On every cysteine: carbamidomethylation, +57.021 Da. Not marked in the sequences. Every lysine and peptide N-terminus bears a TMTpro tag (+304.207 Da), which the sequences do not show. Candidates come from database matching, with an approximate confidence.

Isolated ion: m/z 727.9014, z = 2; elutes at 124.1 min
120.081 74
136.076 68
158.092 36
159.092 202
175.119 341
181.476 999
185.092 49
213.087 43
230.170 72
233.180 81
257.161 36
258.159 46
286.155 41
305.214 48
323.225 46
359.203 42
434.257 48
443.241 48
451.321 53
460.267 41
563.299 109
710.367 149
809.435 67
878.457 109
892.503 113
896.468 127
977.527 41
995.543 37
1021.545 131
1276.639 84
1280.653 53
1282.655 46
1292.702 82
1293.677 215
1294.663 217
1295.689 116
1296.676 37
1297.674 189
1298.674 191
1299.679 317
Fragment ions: 175.12 is y1, 460.27 is y3, 892.50 is y7, 1021.55 is y8, 434.26 is b1, 563.30 is b2, 710.37 is b3, 809.44 is b4, 896.47 is b5, 995.54 is b6, 158.09 is y1-NH3, 257.16 is y2-NH3, 443.24 is y3-NH3, 878.46 is b5-H2O, 977.53 is b6-H2O, 120.08 is Imm-F, 159.09 is Imm-W, 305.21 is cleaved tag
Rank 1: EEFVSVWVR
Match probability: 0.99
Not ruled out: -
Theoretical neutral mass: 1453.7890 Da
Precursor mass error: -0.5 ppm
Share of listed intensity explained: 36%
Cleavages seen: 7 of 8
Precursor neutral mass: 1453.788 Da
Order not shown by the fragments: W7-V8

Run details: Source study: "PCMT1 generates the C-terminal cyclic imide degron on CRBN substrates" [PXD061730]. The study's record names Homo sapiens and Mus musculus. Sample conditions: run type: fraction series; material: hippocampus; tmt channels: wild type and Crbn knockout mice (4 each); fraction: 14. Enzyme used for proteolysis: trypsin. Which instrument and fragmentation? Orbitrap Eclipse and HCD.